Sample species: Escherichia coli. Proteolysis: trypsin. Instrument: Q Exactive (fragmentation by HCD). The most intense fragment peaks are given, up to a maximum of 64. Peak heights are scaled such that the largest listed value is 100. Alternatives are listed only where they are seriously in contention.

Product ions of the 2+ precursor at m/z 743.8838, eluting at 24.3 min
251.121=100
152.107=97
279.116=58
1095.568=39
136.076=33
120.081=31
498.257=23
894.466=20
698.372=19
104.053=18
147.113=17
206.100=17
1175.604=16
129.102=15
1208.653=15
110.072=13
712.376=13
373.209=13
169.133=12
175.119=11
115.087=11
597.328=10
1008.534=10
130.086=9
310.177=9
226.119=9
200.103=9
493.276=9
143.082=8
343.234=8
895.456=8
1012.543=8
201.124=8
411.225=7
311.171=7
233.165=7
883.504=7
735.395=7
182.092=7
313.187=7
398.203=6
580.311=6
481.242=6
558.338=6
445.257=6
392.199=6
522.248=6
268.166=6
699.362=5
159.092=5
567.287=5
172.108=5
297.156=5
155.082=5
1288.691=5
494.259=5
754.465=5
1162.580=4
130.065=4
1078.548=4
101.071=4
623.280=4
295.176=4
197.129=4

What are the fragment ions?
y1 +K = 147.113; y2 +Y = 310.177; y3 +T = 411.225; y4 +S = 498.257; y5 +V = 597.328; y6 +T = 698.372; y8 +NK(cr) = 1008.534; y9 +S = 1095.568; y10 +I = 1208.653; b2 +MF = 279.116; b3 +I = 392.199; y1-H2O = 129.102; y1-NH3 = 130.086; y9-NH3 = 1078.548; a2 = 251.121; int. IS = 201.124; int. NK(cr) = 311.171; int. SNK(cr) = 398.203; imm(M) = 104.053; imm(F) = 120.081; imm(Y) = 136.076

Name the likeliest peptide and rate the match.
MFISNK(cr)TVSTYK
Conf.: very strong